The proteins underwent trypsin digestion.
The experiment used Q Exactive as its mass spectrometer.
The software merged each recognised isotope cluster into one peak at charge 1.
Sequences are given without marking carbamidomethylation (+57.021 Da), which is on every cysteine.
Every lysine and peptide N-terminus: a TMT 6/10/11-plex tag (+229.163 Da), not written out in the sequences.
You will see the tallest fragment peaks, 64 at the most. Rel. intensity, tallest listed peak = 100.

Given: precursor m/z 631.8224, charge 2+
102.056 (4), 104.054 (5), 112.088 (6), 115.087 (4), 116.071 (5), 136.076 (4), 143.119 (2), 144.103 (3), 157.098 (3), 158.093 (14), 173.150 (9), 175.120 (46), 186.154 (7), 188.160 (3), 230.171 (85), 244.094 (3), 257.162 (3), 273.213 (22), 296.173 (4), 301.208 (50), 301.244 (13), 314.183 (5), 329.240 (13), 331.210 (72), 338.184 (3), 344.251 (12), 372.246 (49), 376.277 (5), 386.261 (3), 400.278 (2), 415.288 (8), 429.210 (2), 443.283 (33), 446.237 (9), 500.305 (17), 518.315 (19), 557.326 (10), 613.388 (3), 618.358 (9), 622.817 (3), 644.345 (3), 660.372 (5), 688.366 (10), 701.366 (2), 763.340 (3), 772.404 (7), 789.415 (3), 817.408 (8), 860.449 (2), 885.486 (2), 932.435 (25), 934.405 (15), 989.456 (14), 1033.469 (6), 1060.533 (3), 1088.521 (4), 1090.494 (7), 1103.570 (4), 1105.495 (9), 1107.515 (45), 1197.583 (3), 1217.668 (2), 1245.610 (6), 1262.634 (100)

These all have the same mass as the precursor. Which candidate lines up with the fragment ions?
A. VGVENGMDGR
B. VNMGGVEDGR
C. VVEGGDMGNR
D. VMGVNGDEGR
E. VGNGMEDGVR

E
Matching b and y ions: 5 for A, 6 for B, 4 for C, 4 for D and 14 for E.

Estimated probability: 99%
Peak labels: 102.056 immonium E, 104.054 immonium M, 112.088 immonium R-NH3, 158.093 y1-NH3, 175.120 y1, 230.171 intact tag, 257.162 y2-NH3, 301.244 a1, 314.183 y3-NH3, 329.240 b1, 331.210 y3, 386.261 b2, 429.210 y4-NH3, 446.237 y4, 500.305 b3, 557.326 b4, 622.817 parent-H2O++, 660.372 a5, 688.366 b5, 763.340 y7, 789.415 a6, 817.408 b6, 932.435 b7, 934.405 y9, 989.456 b8, 1060.533 a9, 1088.521 b9, 1262.634 parent